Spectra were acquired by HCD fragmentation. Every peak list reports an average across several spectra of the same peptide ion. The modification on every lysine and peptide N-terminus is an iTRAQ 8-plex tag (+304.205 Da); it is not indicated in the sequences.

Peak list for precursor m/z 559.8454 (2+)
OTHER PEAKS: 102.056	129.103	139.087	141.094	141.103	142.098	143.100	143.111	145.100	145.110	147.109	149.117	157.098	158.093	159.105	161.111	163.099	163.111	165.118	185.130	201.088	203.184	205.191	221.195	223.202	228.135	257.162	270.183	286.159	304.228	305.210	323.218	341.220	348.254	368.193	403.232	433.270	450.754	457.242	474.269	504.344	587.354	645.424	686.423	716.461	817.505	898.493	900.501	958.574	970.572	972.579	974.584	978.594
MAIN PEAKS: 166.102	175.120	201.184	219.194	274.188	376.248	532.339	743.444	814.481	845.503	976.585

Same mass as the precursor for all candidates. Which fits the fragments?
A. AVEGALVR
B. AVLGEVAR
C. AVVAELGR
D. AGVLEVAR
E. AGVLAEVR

E, namely AGVLAEVR. Counting the matched b and y ions gives 5 for A, 5 for B, 5 for C, 9 for D and 13 for E.

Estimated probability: 99%
Labelled peaks: 274.19 (y2); 175.12 (y1); 376.25 (b1); 743.44 (y7); 532.34 (b3); 845.50 (b6); 433.27 (b2); 158.09 (y1-NH3); 645.42 (b4); 257.16 (y2-NH3); 716.46 (b5); 157.10 (int. GV); 305.21 (tag ion); 102.06 (immonium E); 587.35 (y5); 504.34 (a3); 474.27 (y4); 201.09 (int. AE); 348.25 (a1); 185.13 (int. LA); 817.51 (a6); 686.42 (y6); 341.22 (int. GVLA); 270.18 (int. GVL); 129.10 (int. GV-CO); 457.24 (y4-NH3); 403.23 (y3)